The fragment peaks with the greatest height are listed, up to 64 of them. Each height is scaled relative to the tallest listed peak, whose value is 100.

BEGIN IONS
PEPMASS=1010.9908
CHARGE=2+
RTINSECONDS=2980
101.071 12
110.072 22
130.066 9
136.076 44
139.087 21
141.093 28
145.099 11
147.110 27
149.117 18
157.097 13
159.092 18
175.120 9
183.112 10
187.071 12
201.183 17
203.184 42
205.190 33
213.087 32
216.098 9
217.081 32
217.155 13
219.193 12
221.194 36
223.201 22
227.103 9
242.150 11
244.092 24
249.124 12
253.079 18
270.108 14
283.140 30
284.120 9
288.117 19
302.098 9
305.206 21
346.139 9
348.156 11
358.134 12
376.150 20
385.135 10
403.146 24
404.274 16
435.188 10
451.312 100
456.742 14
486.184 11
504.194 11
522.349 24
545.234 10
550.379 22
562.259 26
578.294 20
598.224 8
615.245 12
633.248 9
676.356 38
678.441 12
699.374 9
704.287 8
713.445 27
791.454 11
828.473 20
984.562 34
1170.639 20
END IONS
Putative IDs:
1. TDADTFAEWGVDYVK(itraq8) - 0.99
Modifications: an iTRAQ 8-plex tag on K15 | Theoretical neutral mass: 2019.9732 Da | Error: -3.1 ppm | Explained intensity: 37% | Cleavages seen: 10 of 14 | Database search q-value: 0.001 | Organism: Penaeus vannamei | Observed mass: 2019.967 Da
Fragment annotation:
imm(Y)	136.08
imm(W)	159.09
b2	217.08
b3-H2O	270.11
b3	288.12
int DAD	302.10
int FAE	348.16
b4-H2O	385.14
b4	403.15
int ADTF	435.19
y1	451.31
b5-H2O	486.18
b5	504.19
y2	550.38
b6-H2O	633.25
b7-H2O	704.29
y3	713.45
y4	828.47
y6	984.56
y7	1170.64

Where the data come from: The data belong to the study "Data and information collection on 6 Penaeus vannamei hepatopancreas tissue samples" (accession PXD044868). Origin (species): Penaeus vannamei. Sample conditions: material: hepatopancreas; treatment: white spot syndrome virus infection; time: 12 h post infection. The digesting enzyme was trypsin. Run on Q Exactive HF.